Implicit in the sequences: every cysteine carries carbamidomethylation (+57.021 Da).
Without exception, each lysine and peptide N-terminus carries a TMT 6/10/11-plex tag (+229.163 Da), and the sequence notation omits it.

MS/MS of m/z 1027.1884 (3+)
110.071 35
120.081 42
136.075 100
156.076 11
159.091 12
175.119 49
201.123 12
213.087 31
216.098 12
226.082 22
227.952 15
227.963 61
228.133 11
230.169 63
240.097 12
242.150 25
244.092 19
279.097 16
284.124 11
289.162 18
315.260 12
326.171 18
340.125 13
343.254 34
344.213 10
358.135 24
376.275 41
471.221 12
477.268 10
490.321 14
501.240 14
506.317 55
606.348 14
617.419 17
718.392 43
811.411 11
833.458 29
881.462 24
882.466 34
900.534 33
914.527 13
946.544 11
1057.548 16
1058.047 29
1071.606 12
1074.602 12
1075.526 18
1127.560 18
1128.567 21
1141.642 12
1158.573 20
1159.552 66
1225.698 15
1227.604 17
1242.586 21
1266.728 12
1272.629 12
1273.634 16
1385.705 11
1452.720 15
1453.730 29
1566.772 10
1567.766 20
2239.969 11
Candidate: IYPDYYDIIQNPIDMNTIEHNIR
Confidence: 0.99
Modifications: only the fixed ones
Formula: C136[13C]4H212N33[15N]O42S
Bond coverage: 13 of 22
Stretches of unproven order: P3-D4, Y6-D7, P12-I13, M15-N16, T17-I22
Identified fragments:
y1	175.119
y7	882.466
y9	1127.560
y10	1242.586
y12	1452.720
y13	1566.772
b1	343.254
b2	506.317
b4	718.392
b5	881.462
b7	1159.552
b8	1272.629
b9	1385.705
a1	315.260
internal PID	326.171
imm(H)	110.071
imm(Y)	136.075
whole tag	230.169
y9 M+1	1128.567
b8 M+1	1273.634

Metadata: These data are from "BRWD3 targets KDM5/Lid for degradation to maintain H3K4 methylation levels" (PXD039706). The material is from Drosophila melanogaster. Conditions of this sample: material: embryos; time: 18-24 h after egg laying; extract: anti-HA immunoprecipitation; mixed conditions: BRWD3-HA IP and Oregon-R control IP, 3 replicates each. Protein digestion was performed with trypsin. Fragment spectra were generated by HCD and measured on Orbitrap Fusion.